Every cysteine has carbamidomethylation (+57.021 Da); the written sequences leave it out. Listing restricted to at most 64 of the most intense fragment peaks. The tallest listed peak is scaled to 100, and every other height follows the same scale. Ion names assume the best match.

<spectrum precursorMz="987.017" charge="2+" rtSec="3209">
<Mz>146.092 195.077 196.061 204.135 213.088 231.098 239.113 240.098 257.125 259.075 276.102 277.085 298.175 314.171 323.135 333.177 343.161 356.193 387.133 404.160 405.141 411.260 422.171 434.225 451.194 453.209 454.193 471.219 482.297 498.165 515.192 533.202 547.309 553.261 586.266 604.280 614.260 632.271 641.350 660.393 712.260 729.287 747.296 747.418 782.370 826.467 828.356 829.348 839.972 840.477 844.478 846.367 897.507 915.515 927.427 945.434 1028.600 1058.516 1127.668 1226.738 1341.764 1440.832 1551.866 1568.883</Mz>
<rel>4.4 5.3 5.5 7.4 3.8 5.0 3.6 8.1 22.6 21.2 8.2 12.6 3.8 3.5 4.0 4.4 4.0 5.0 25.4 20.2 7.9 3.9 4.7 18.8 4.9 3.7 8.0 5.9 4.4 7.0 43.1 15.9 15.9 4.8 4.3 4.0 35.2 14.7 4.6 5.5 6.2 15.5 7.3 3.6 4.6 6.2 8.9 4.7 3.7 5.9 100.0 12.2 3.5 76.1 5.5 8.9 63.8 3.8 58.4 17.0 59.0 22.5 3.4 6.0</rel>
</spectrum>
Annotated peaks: 204.135 -> y(2) | 333.177 -> y(3) | 434.225 -> y(4) | 547.309 -> y(5) | 660.393 -> y(6) | 747.418 -> y(7) | 844.478 -> y(8) | 915.515 -> y(9) | 1028.600 -> y(10) | 1127.668 -> y(11) | 1226.738 -> y(12) | 1341.764 -> y(13) | 1440.832 -> y(14) | 1568.883 -> y(15) | 277.085 -> b(2) | 405.141 -> b(3) | 533.202 -> b(4) | 632.271 -> b(5) | 747.296 -> b(6) | 846.367 -> b(7) | 945.434 -> b(8) | 1058.516 -> b(9) | 826.467 -> y(8)-18 | 897.507 -> y(9)-18 | 1551.866 -> y(15)-17 | 839.972 -> y(16)-18^2+ | 213.088 -> b(2)-64 | 259.075 -> b(2)-18 | 387.133 -> b(3)-18 | 515.192 -> b(4)-18 | 614.260 -> b(5)-18 | 729.287 -> b(6)-18 | 782.370 -> b(7)-64 | 828.356 -> b(7)-18 | 829.348 -> b(7)-17 | 927.427 -> b(8)-18 | 604.280 -> a(5) | 231.098 -> int(TE) | 257.125 -> int(QQ) | 276.102 -> int(M(ox)Q) | 298.175 -> int(PSL) | 314.171 -> int(VDV) | 343.161 -> int(QVD) | 356.193 -> int(QQV) | 404.160 -> int(M(ox)QQ) | 411.260 -> int(PSLL) | 471.219 -> int(QQVD) | 641.350 -> int(PSLLTE) | 840.477 -> y(16)-18^2+ M+1
Best match: EM(ox)QQVDVVIAPSLLTEGK (firm, 99%)
Modifications: oxidation on M2 | Source protein: IMP dehydrogenase subunit (guaB, P73853) | Residues: 358-375 | Taxon: Synechocystis sp. | Neutral mass: 1972.019 Da

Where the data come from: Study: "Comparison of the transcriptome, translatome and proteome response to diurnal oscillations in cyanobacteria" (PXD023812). The sample was taken from Synechocystis sp. PCC 6803 substr. GT-I. The study asks why oscillating transcription under day-night cycles does not translate into oscillating protein levels in cyanobacteria. Synechocystis sp. PCC 6803 was grown in a turbidostat photobioreactor under an artificial sinusoidal day-night light regime and sampled at five diurnal time points in duplicate. The runs are the shotgun proteomics layer of a transcriptome, translatome and proteome comparison. Peptides were generated by digestion with trypsin. Fragmentation by HCD; spectra measured on Q Exactive HF.